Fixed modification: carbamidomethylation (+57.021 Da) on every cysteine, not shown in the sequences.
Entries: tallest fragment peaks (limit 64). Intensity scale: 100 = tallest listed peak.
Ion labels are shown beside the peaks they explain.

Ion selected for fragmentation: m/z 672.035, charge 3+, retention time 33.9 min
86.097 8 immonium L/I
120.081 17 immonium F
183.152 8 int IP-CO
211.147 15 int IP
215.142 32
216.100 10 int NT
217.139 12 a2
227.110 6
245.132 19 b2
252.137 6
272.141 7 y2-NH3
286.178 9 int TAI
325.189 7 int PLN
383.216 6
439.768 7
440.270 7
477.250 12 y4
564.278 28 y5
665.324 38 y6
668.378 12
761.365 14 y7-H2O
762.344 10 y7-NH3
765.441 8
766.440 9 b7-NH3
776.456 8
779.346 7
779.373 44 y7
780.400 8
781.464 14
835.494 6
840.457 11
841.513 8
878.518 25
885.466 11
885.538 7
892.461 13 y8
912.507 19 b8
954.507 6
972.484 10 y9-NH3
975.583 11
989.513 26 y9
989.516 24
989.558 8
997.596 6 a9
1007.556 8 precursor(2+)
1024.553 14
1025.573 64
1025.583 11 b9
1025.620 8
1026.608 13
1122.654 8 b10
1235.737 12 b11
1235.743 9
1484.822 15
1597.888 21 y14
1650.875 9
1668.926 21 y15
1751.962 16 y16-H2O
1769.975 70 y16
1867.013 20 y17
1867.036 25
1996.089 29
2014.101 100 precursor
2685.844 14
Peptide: FPTAIRPEIPLNTSSTNR
Reliability: confident
Cleavages seen: 11 of 17
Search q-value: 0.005
Precursor neutral mass: 2013.083 Da
Order taken from the database: I5-E8, S15-R18

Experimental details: This one is from Schistosoma haematobium. The sample: run type: fraction series; strain: Egyptian strain; extract: OFFGEL fraction, trypsin digest; fraction: 20. Protease for the digest: trypsin. Run on TripleTOF 5600.